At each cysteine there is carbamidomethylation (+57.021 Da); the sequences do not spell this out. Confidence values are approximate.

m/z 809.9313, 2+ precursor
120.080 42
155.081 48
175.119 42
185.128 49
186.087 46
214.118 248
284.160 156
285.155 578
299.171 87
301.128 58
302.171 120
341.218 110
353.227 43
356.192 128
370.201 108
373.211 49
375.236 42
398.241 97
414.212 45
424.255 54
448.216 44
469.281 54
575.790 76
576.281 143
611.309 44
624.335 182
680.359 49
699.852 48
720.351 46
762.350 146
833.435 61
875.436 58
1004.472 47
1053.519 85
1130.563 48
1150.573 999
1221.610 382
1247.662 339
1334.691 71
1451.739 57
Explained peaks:
175.119 y1
375.236 y3
720.351 y6
833.435 y7
1053.519 y9
1150.573 y10
575.790 y10^2+
1221.610 y11
611.309 y11^2+
1334.691 y12
214.118 b2
285.155 b3
398.241 b4
469.281 b5
155.081 int. PG
185.128 int. AI
186.087 int. NA
299.171 int. NAI
Assignment: VNAIAPGYIETDLSR
Certainty: strong, 90%
Mods: none
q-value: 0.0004
Neutral mass: 1617.848 Da
Residues the ladder does not order: V1-N2, G7-Y8, E10-D12, L13-S14

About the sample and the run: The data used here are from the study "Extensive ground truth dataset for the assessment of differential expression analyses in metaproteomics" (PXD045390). Proteins were subjected to digestion with trypsin. MS instrument: Orbitrap Exploris 480 | fragmentation: HCD.